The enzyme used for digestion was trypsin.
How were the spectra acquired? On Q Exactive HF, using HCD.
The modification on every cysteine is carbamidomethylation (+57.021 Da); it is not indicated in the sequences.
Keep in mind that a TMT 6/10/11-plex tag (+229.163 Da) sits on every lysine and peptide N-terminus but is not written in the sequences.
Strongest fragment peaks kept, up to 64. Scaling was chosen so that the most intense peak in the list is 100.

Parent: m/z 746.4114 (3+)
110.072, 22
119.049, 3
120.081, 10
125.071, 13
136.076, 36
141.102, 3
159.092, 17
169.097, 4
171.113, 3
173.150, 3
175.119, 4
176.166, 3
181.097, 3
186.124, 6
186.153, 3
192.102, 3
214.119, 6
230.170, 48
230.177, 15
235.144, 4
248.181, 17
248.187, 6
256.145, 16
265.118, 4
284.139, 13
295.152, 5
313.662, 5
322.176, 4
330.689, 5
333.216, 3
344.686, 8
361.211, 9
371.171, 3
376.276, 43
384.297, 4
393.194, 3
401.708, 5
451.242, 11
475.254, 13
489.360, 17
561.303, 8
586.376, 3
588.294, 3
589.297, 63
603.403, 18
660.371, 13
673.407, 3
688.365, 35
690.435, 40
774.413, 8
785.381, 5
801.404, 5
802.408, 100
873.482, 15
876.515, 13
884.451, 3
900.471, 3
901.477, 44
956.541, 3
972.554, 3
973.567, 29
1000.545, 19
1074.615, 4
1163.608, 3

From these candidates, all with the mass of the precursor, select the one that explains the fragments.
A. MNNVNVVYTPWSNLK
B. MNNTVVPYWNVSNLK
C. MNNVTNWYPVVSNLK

The answer is A, MNNVNVVYTPWSNLK. How many b and y ions match? 15 for A, 7 for B and 8 for C.

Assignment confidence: secure, 99%
Assignments:
136.076  imm Y
159.092  imm W
186.124  int. NV-CO
214.119  int. NV
230.170  whole tag
256.145  int. PW-CO
265.118  int. YT
284.139  int. PW
333.216  a1
361.211  b1
371.171  int. PWS
376.276  y1
475.254  b2
489.360  y2
561.303  a3
586.376  y3-NH3
589.297  b3
603.403  y3
660.371  y9-NH3^2
673.407  y4-NH3
688.365  b4
690.435  y4
774.413  a5
785.381  b5-NH3
802.408  b5
873.482  y13-NH3^2
876.515  y5
884.451  b6-NH3
901.477  b6
956.541  y6-NH3
972.554  a7
973.567  y6
1000.545  b7
1074.615  y7
1163.608  b8